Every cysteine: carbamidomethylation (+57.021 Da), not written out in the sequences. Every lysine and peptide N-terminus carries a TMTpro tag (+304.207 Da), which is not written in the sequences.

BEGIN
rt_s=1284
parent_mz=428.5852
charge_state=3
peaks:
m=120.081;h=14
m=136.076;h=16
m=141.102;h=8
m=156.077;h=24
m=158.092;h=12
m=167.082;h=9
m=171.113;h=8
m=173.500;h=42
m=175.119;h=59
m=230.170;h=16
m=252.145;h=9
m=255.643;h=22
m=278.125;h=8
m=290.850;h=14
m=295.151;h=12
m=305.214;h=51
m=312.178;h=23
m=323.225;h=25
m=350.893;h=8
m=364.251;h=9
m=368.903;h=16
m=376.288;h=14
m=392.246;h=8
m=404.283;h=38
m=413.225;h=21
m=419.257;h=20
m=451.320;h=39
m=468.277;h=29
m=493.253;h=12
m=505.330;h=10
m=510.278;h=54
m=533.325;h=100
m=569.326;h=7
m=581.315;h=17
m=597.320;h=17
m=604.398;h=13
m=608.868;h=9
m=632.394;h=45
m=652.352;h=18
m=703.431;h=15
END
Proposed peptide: VEVAAPTHR [firm]
Modifications: only the fixed ones
Formula: C50[13C]7H95N15[15N]2O16
Monoisotopic mass: 1282.7318 Da
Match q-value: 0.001
Protein match: Ataxin 1 like (Atxn1l, D3ZBC4)
Protein positions: 310-318
Protein's organism: Rattus norvegicus
Annotation:
158.092	y1-NH3
171.113	int VA
175.119	y1
255.643	y4++
295.151	y2-NH3
305.214	cleaved tag
312.178	y2
376.288	a1
404.283	b1
413.225	y3
493.253	y4-NH3
505.330	a2
510.278	y4
533.325	b2
581.315	y5
604.398	a3
632.394	b3
652.352	y6
703.431	b4

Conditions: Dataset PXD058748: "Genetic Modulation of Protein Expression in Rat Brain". Species: Rattus norvegicus. The sample: material: whole brain. Protein digestion was performed with trypsin. Acquisition: HCD on Orbitrap Fusion.